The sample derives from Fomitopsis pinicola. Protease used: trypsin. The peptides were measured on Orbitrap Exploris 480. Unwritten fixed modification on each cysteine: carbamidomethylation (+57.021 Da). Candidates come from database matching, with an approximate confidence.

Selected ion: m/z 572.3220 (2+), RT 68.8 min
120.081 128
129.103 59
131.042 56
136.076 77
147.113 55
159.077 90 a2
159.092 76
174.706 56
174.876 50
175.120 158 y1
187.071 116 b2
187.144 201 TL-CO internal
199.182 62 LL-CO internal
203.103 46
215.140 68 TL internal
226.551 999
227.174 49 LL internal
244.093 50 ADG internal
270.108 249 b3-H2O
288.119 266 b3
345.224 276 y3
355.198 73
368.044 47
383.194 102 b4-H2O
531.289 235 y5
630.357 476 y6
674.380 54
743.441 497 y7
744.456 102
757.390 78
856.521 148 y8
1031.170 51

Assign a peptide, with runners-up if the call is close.
DATLLVADGLR
Assignment confidence: 0.99
Competing matches: none close

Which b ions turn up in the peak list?
b2 and b3.

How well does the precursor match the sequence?
That is an error of -0.1 ppm, since the calculated m/z is 572.3220.

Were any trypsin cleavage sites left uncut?
No site was missed.

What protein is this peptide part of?
dynamin GTPase (DAEQUDRAFT_662860, A0A165T7M5, Daedalea quercina), residues 634 to 644; number of other genes with the same peptide: 1.